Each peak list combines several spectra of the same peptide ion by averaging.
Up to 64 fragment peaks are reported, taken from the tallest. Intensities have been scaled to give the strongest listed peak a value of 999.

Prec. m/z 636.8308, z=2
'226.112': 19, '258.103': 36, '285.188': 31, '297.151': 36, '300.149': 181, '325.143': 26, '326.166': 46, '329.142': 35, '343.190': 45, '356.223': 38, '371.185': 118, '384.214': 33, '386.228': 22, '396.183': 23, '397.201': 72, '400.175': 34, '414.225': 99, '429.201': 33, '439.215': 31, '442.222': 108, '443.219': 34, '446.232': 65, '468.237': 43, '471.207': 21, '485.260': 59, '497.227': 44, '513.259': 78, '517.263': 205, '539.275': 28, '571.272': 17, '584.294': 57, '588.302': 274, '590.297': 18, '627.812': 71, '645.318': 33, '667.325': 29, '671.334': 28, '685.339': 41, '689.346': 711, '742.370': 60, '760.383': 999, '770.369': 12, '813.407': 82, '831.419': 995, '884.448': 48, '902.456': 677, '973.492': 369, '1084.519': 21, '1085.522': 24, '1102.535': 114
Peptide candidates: {"GLEAAAATAAEAAR": "very high, 99%"}
Formula: C52H89N17O20
Calculated mass: 1271.6470 Da
Intensity explained: 89%
Fragment annotation:
* 760.38 = y8
* 831.42 = y9
* 689.35 = y7
* 902.46 = y10
* 973.49 = y11
* 588.30 = y6
* 517.26 = y5
* 300.15 = b3
* 371.19 = b4
* 1102.54 = y12
* 442.22 = b5
* 414.23 = a5
* 813.41 = y9-H2O
* 513.26 = b6
* 627.81 = parent-H2O²⁺
* 446.23 = y4
* 742.37 = y8-H2O
* 485.26 = a6
* 584.29 = b7
* 884.45 = y10-H2O
* 343.19 = a4
* 685.34 = b8
* 443.22 = y10-NH3²⁺
* 429.20 = y4-NH3
* 667.33 = b8-H2O
* 671.33 = y7-H2O
* 1085.52 = y12-H2O iso1
* 1084.52 = y12-H2O
* 571.27 = y6-NH3

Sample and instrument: The sample originates from Zea mays. The fragmentation method was CID.